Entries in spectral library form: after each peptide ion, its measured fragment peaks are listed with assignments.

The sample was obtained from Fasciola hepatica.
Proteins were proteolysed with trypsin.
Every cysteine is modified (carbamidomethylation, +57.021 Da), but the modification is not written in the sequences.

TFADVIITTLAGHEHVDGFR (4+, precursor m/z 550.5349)
120.084 12
175.111 15
215.107 12
221.128 75 a(2)+
249.123 40 b(2)+
267.110 6 HE internal
286.139 42 ADV internal
298.187 6
371.234 10
379.202 40 y(3)+
379.223 12
395.170 8 AGHE internal
399.222 20 ADVI internal
405.217 8
413.221 7
433.212 9 FADV internal
435.185 22 b(4)+
472.761 10
492.177 7
494.238 22 y(4)+
498.736 8 y(8)++
506.262 8
516.255 14 b(5)-H2O+
534.271 17
562.766 32 y(10)++
593.323 20
629.329 18 b(6)-H2O+
647.338 31 b(6)+
651.014 20 y(18)+++
651.332 15
702.348 12
730.376 22 y(6)+
733.409 14
815.443 10
833.432 24 y(15)++
841.391 10 y(7)-H2O+
859.387 12
859.427 34
940.522 4
940.997 6
944.518 6 b(9)-H2O+
946.467 4
978.442 4 y(8)-H2O+
996.472 14 y(8)+
1053.473 6
1053.493 24 y(9)+
1053.518 10
1054.449 4
1058.587 4
1124.507 14 y(10)+
1125.556 15
1174.593 6
1237.611 28 y(11)+
1237.638 4
1338.640 48 y(12)+
1421.677 10 y(13)-H2O+
1439.627 14
1439.720 100 y(13)+
1534.770 8 y(14)-H2O+
1552.797 78 y(14)+
Estimated confidence: 0.99

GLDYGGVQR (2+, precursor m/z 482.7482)
143.115 19 a(2)+
286.145 23 b(3)+
303.183 19 y(2)+
318.109 9
326.149 8
459.267 20 y(4)+
473.733 11 p-H2O++
516.298 57 y(5)+
546.286 12
561.231 12
674.339 8
679.359 34 y(6)+
703.346 11
704.340 16
794.380 100 y(7)+
795.341 9
802.420 8
851.395 8
964.491 42 p+
Estimated confidence: 0.99